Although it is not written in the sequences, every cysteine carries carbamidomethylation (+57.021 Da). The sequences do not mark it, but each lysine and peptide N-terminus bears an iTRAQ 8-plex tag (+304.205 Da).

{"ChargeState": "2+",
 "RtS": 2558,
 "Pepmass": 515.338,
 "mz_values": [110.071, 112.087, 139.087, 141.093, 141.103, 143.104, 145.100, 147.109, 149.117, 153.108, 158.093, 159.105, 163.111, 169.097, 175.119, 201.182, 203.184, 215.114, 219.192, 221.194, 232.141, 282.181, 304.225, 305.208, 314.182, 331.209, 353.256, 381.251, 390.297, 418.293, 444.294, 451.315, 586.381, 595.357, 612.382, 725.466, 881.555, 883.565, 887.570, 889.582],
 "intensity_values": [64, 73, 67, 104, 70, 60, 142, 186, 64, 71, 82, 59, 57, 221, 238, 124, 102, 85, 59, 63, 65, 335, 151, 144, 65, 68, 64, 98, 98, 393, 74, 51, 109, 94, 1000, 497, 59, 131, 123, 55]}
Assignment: LPALVGR
Chance of being right: 95%
Modified residues: only the fixed ones
Calculated monoisotopic mass: 1028.6649 Da
Intensity explained: 56%
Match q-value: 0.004
Measured neutral mass: 1028.661 Da
Residues the ladder does not order: P2-A3
Assigned peaks:
112.087 imm. R-NH3
141.103 int. PA-CO
158.093 y1-NH3
169.097 int. PA
175.119 y1
215.114 y2-NH3
232.141 y2
282.181 int. PAL
314.182 y3-NH3
331.209 y3
381.251 int. PALV
390.297 a1
418.293 b1
444.294 y4
586.381 b3
595.357 y6-NH3
612.382 y6

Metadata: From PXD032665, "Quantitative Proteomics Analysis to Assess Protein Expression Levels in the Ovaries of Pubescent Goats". Species sampled: Capra hircus. Conditions of this sample: strain: Anhui white goat; material: ovary; itraq mix: prepubertal and pubertal ovaries. The digestion used trypsin. Instrument: Q Exactive HF.